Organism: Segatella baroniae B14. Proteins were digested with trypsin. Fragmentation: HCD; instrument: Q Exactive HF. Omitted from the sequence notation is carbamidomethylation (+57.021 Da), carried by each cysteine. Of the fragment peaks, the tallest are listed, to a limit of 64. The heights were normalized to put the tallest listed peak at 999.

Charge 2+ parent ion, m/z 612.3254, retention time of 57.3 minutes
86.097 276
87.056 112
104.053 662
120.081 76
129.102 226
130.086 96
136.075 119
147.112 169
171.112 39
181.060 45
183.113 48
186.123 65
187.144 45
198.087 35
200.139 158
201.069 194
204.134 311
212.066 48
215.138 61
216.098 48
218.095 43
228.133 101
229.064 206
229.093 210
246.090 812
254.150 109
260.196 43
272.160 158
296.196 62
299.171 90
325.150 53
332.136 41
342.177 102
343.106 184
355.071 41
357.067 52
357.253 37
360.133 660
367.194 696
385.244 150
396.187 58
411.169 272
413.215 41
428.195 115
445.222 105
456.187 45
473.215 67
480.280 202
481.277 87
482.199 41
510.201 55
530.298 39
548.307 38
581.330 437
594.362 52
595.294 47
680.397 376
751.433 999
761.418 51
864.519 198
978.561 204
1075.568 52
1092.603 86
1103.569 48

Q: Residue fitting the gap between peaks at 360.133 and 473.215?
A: Here the gap is 113.082, a match for leucine or isoleucine (L/I) with its residue mass of 113.084.

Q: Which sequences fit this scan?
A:
* MNNIAVTIYGK, probability 0.99

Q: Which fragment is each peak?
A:
ion	m/z
y(7)	751.433
b(2)	246.090
y(3)	367.194
immonium M	104.053
b(3)	360.133
y(5)	581.330
y(6)	680.397
y(2)	204.134
immonium L/I	86.097
y(1)-H2O	129.102
internal-NN	229.093
b(2)-NH3	229.064
y(9)	978.561
y(4)	480.280
y(8)	864.519
b(3)-NH3	343.106
y(1)	147.112
internal-NI-CO	200.139
internal-AVT	272.160
internal-IAVT	385.244
immonium Y	136.075
immonium N	87.056
internal-AVT-H2O	254.150
a(4)	445.222
internal-NNI	342.177
internal-NI	228.133
y(1)-NH3	130.086
internal-NIA	299.171
y(10)	1092.603
b(4)	473.215
y(2)-H2O	186.123
internal-TI	215.138
y(10)-NH3	1075.568
b(4)-NH3	456.187
internal-TI-CO	187.144
a(2)	218.095
internal-NNIA	413.215
a(3)	332.136
internal-AV	171.112

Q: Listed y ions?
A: y1, y2, y3, y4, y5, y6, y7, y8, y9 and y10.